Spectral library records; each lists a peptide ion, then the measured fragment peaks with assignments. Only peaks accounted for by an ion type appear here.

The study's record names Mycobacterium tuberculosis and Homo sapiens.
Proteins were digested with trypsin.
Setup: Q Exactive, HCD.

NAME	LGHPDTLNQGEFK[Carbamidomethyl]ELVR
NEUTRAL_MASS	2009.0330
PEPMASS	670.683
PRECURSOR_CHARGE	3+
idx | mz | int | label
1 | 101.071 | 0.14 | imm. Q
2 | 110.071 | 1.00 | imm. H
3 | 112.087 | 0.16 | imm. R-NH3
4 | 120.081 | 0.56 | imm. F
5 | 158.092 | 0.12 | y1-NH3+
6 | 175.118 | 0.54 | y1+
7 | 290.162 | 0.10 | b3-H2O+
8 | 308.172 | 0.38 | b3+
9 | 314.133 | 0.15 | int(PDT)
10 | 387.270 | 0.17 | y3+
11 | 516.311 | 0.23 | y4+
12 | 701.418 | 0.18 | y5+
13 | 848.504 | 0.22 | y6+
14 | 1034.546 | 0.29 | y8+
15 | 1276.650 | 0.13 | y10+
$$$$
Assignment confidence: 85%

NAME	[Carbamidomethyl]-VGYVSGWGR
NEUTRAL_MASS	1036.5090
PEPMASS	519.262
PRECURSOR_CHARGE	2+
idx | mz | int | label
1 | 112.087 | 0.06 | imm. R-NH3
2 | 129.102 | 1.00 | a1+
3 | 136.076 | 0.51 | imm. Y
4 | 158.092 | 0.10 | y1-NH3+
5 | 159.091 | 0.16 | imm. W
6 | 175.119 | 0.35 | y1+
7 | 186.123 | 0.11 | a2+
8 | 214.118 | 0.35 | b2+
9 | 349.184 | 0.05 | a3+
10 | 401.191 | 0.06 | y3-NH3+
11 | 475.239 | 0.08 | y4+
12 | 562.272 | 0.33 | y5+
13 | 661.340 | 0.19 | y6+
14 | 824.404 | 0.21 | y7+
15 | 881.424 | 0.32 | y8+
$$$$
Assignment confidence: 85%